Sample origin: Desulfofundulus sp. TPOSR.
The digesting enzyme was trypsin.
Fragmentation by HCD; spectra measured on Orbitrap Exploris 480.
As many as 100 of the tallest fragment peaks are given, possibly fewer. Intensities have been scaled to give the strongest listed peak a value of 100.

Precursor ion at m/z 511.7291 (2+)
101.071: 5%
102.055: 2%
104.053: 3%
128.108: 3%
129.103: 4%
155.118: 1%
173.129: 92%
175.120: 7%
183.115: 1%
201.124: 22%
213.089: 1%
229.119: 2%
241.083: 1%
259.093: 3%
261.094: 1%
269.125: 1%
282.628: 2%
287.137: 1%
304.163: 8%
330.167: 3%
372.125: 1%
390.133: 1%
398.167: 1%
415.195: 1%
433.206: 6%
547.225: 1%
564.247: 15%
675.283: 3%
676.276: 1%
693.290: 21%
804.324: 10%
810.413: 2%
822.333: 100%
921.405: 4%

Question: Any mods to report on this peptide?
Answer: No modifications to list.

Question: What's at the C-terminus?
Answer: Residue: arginine (R).

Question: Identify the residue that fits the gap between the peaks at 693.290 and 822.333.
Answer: Measured gap 129.043 versus residue mass 129.043: a match to glutamate (E).

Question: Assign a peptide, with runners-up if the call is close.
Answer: TVEEMEER - confident, 99%

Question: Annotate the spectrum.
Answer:
| m/z | ion |
|---|---|
| 102.06 | Imm-E |
| 104.05 | Imm-M |
| 173.13 | a2 |
| 175.12 | y1 |
| 183.12 | b2-H2O |
| 201.12 | b2 |
| 229.12 | internal VE |
| 241.08 | internal EE-H2O |
| 259.09 | internal EE |
| 261.09 | internal EM |
| 282.63 | y4 2+ |
| 287.14 | y2-NH3 |
| 304.16 | y2 |
| 330.17 | b3 |
| 372.13 | internal EEM-H2O |
| 390.13 | internal EEM |
| 415.20 | y3-H2O |
| 433.21 | y3 |
| 547.23 | y4-NH3 |
| 564.25 | y4 |
| 675.28 | y5-H2O |
| 693.29 | y5 |
| 804.32 | y6-H2O |
| 822.33 | y6 |
| 921.41 | y7 |

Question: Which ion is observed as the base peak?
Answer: mz=822.333; ion=y6; description=the last 6 residues (EEMEER), charge 1+

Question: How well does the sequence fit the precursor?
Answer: With a calculated m/z of 511.7266, the error comes to +4.9 ppm.